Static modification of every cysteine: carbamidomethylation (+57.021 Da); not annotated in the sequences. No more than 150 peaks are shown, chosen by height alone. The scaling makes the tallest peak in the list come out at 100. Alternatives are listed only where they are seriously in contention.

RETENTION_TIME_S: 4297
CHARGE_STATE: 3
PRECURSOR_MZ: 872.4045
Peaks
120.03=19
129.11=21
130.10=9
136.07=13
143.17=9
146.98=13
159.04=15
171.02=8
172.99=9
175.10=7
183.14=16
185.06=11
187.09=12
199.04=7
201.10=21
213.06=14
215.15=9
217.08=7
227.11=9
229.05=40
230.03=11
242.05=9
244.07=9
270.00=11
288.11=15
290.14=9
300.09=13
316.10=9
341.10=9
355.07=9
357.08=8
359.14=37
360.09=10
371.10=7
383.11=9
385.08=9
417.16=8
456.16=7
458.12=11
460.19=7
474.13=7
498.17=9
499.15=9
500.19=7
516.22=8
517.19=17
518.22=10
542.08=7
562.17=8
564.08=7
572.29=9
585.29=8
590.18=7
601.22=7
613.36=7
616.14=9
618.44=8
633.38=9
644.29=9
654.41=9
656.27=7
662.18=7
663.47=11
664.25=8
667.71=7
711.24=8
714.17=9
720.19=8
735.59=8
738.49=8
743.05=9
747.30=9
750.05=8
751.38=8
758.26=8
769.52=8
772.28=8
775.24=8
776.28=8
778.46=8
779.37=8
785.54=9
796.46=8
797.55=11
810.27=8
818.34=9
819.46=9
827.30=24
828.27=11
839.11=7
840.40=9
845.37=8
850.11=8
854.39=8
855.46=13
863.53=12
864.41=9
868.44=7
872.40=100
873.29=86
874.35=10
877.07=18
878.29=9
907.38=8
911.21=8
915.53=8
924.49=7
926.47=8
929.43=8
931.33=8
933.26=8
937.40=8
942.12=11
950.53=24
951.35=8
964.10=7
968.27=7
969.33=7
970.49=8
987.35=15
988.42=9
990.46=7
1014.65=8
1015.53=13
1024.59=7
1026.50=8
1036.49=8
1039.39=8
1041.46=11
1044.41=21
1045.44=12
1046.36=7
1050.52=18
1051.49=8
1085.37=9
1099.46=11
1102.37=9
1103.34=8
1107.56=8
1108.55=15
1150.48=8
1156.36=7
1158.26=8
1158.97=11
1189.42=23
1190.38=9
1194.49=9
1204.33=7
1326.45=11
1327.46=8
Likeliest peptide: LDATDAEFVDVIHSDCPNVGTPDK
Est. probability: 99%
PTMs: only the fixed ones | Chemical formula: C111H171N29O42S | Theoretical neutral mass: 2614.1857 Da | Mass error: +2.3 ppm | Matched intensity: 25% | Bonds covered: 14 of 23 | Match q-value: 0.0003 | Measured neutral mass: 2614.192 Da | Order not shown by the fragments: L1-D2, T4-D5, A6-E7, V9-I12, P17-V19, P22-D23
Explained peaks: imm. F at 120.03; y1-H2O at 129.11; y1 at 146.98; a2 at 201.10; b2 at 229.05; y2-H2O at 244.07; b3 at 300.09; y3-H2O at 341.10; y3 at 359.14; y3 M+1 at 360.09; b4-H2O at 383.11; y4 at 460.19; b5-H2O at 498.17; b5 at 516.22; y5 at 517.19; y8 at 827.30; y8 M+1 at 828.27; y16++ at 877.07; y17++ at 950.53; y9 at 987.35; y9 M+1 at 988.42; y19++ at 1050.52; y10-NH3 at 1085.37; y10 at 1102.37; y11 at 1189.42; y11 M+1 at 1190.38; y12 at 1326.45; y12 M+1 at 1327.46

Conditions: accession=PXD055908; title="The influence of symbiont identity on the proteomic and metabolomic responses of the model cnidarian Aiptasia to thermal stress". The sample was sourced from Exaiptasia diaphana. The sample: material: host tissue fraction (symbionts removed). Protease: trypsin. These are HCD spectra acquired on Orbitrap Fusion Lumos. Low-resolution MS/MS; allow 0.5 m/z on fragment masses.